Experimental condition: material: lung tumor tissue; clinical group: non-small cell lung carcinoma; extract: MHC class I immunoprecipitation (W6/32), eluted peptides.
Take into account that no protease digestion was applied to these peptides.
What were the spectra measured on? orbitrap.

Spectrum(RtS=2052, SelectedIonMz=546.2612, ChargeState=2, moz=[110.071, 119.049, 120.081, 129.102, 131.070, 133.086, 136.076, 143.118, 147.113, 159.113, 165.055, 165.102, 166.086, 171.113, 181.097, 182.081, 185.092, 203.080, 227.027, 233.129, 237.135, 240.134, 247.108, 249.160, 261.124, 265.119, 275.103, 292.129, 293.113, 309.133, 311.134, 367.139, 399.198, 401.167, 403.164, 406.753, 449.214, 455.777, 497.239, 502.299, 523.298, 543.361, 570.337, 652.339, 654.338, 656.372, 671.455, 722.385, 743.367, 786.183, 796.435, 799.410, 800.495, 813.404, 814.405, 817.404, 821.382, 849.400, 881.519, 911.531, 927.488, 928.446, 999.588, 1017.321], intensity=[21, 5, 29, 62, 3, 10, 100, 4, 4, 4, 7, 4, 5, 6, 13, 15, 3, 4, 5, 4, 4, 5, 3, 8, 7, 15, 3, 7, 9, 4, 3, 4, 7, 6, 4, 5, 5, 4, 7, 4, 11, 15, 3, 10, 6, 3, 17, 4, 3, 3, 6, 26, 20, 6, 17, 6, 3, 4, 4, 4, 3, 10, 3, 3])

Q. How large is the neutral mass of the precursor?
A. Multiplying (m/z − 1.00728) by 2 gives a neutral mass of 1090.508 Da.

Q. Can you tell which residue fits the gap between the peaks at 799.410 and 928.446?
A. With a residue mass of 129.043, glutamate (E) matches the gap of 129.036.

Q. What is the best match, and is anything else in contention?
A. YEFEGRKY, 99%

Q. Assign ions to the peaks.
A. 120.081 [imm(F)]; 136.076 [imm(Y)]; 182.081 [y1]; 265.119 [a2]; 275.103 [b2-H2O]; 293.113 [b2]; 523.298 [y4]; 652.339 [y5]; 799.410 [y6]; 928.446 [y7]